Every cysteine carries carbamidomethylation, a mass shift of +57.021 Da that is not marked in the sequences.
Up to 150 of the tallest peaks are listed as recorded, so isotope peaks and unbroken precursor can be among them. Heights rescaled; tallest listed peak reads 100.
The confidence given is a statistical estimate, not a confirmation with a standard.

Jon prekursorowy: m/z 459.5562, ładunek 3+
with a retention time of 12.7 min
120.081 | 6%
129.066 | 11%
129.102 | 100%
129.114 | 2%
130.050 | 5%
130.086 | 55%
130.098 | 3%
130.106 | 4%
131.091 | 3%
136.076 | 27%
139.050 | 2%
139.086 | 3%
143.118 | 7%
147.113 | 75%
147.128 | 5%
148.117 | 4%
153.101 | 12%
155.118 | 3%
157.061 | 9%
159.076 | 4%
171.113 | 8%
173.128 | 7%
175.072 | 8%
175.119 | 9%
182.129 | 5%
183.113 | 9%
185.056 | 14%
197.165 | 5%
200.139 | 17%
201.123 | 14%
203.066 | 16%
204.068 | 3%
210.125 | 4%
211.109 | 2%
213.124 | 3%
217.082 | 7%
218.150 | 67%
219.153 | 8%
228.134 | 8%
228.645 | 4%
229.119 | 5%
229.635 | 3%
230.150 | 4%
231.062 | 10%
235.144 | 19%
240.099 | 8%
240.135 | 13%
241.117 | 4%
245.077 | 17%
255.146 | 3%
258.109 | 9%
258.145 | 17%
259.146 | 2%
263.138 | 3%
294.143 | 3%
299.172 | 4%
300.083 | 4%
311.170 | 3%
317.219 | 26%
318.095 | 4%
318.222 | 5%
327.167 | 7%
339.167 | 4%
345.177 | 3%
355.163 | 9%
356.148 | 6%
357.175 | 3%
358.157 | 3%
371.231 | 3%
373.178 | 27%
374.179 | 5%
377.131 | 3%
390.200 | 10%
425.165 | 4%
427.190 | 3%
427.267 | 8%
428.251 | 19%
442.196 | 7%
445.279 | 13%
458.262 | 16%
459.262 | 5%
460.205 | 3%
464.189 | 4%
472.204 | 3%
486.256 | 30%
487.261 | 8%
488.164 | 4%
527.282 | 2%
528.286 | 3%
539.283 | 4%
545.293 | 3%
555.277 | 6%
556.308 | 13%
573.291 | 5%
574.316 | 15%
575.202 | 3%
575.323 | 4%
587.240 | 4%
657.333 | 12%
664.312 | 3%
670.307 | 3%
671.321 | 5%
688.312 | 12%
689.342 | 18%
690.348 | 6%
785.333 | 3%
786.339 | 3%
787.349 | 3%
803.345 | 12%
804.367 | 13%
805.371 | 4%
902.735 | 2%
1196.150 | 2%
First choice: KEDISDDEQVAK (confidence 0.99)
Modified residues: none
Molecular formula: C56H93N15O25
Monoisotopic mass: 1375.6467 Da
Precursor mass error: +0.0 ppm
Explained intensity: 76%
Measured neutral mass: 1375.647 Da
Order taken from the database: K1-E2
Fragment matches: 147.113: y1 | 218.150: y2 | 317.219: y3 | 445.279: y4 | 574.316: y5 | 689.342: y6 | 345.177: y6^2 | 804.367: y7 | 258.145: b2 | 373.178: b3 | 486.256: b4 | 573.291: b5 | 688.312: b6 | 803.345: b7 | 129.102: y1-H2O | 130.086: y1-NH3 | 200.139: y2-H2O | 201.123: y2-NH3 | 427.267: y4-H2O | 428.251: y4-NH3 | 556.308: y5-H2O | 787.349: y7-NH3 | 240.135: b2-H2O | 241.117: b2-NH3 | 355.163: b3-H2O | 356.148: b3-NH3 | 555.277: b5-H2O | 670.307: b6-H2O | 785.333: b7-H2O | 230.150: a2 | 458.262: a4 | 545.293: a5 | 143.118: int VA-CO | 171.113: int VA | 175.072: int SD-CO | 185.056: int SD-H2O | 203.066: int SD | 217.082: int ED-CO | 228.134: int QV | 229.119: int DI | 231.062: int DD | 240.099: int EQ-H2O | 245.077: int ED | 258.109: int EQ | 299.172: int QVA | 300.083: int SDD-H2O | 318.095: int SDD | 339.167: int EQV-H2O | 357.175: int EQV | 472.204: int DEQV | 488.164: int DDEQ | 131.091: y1-NH3 iso1 | 148.117: y1 iso1 | 204.068: int SD iso1 | 219.153: y2 iso1 | 259.146: b2 iso1 | 318.222: y3 iso1 | 374.179: b3 iso1 | 459.262: a4 iso1 | 487.261: b4 iso1 | 575.323: y5 iso1 | 690.348: y6 iso1 | 805.371: y7 iso1

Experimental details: The proteins had been digested by trypsin. Setup: Q Exactive HF, HCD.